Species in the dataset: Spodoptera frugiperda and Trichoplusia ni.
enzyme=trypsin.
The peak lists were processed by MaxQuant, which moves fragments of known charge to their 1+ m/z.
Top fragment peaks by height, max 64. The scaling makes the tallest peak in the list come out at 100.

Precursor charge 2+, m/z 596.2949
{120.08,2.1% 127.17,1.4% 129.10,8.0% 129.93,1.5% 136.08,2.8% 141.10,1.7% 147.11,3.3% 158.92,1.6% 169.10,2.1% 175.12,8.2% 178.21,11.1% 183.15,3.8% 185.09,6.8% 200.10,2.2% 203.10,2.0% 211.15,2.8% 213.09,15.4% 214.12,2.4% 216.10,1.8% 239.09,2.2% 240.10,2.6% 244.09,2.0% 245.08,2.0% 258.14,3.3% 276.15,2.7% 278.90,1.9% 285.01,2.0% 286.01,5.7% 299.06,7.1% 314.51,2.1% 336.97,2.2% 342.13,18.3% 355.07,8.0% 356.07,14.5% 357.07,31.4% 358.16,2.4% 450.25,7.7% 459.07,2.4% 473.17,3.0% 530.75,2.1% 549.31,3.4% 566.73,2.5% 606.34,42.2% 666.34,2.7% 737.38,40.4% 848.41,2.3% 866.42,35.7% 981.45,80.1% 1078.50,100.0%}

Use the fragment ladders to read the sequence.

The precursor is at m/z 596.2949, its charge is 2+, and its neutral mass is 1190.575 Da.

y ions in order from the C-terminus, measured from water plus a proton (19.018):
y1 175.12: +156.10 = R
y3 450.25: +275.13 = a gap consistent with F + Q, or K + M(+15.99)
y4 549.31: +99.06 = V
y5 606.34: +57.03 = G
y6 737.38: +131.04 = M
y7 866.42: +129.04 = E
y8 981.45: +115.03 = D
y9 1078.50: +97.05 = P
Intact peptide (MH+) less the final y ion: 113.08 = L/I

Together the steps give LPDEMGV{275.13}R, with each open stretch written as its mass. Each L may be isoleucine.

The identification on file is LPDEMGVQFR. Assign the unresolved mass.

275.13: QF, 275.127 by calculation
Its calculated mass is 1190.575 Da, and the precursor gives 1190.575.

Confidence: 0.99
Interpreted peaks:
120.08: Imm-F
175.12: y(1)+
183.15: a(2)+
185.09: int. PD-CO
211.15: b(2)+
213.09: int. PD
245.08: int. DE
342.13: int. PDE
450.25: y(3)+
473.17: int. PDEM
530.75: y(9)-H2O++
549.31: y(4)+
606.34: y(5)+
737.38: y(6)+
848.41: y(7)-H2O+
866.42: y(7)+
981.45: y(8)+
1078.50: y(9)+